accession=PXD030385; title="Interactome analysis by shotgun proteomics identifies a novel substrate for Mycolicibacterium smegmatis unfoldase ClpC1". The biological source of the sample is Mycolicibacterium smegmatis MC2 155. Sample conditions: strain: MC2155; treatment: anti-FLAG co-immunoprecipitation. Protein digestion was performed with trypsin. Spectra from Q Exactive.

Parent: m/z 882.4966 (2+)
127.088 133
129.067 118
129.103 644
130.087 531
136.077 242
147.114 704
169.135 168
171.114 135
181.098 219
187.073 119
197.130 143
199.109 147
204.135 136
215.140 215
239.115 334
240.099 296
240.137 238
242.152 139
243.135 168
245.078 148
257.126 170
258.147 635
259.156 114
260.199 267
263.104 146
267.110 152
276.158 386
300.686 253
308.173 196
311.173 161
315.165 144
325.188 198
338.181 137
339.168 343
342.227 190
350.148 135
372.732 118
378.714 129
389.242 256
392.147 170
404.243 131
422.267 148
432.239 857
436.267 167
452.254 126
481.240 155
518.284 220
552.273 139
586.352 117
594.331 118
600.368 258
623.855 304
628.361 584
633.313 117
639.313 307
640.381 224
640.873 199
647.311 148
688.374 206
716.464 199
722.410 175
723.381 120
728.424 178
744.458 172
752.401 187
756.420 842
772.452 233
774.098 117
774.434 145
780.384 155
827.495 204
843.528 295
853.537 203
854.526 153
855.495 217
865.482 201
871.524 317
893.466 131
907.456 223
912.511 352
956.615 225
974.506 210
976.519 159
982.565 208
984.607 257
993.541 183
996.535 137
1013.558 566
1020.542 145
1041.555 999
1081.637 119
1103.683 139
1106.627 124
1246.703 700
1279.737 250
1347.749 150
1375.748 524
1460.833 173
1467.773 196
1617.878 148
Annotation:
y1: 147.114
b10: 1246.703
y1-H2O: 129.103
y2-H2O: 258.147
y1-NH3: 130.087
b11: 1375.748
y2: 276.158
b7: 871.524
b10++: 623.855
a7: 843.528
b8: 984.607
y3: 389.242
b6: 772.452
a8: 956.615
y4: 518.284
b11++: 688.374
b2: 342.227
a6: 744.458
int(FDE): 392.147
b7++: 436.267
y6: 780.384
a11: 1347.749
b13: 1617.878
y7: 893.466
y5: 633.313
b4: 586.352
Sequence: (+57.02)-RKPFSVVLFDEIEK
How sure: 60%
Runners-up: another sequence or form 40%
Observed mass: 1762.979 Da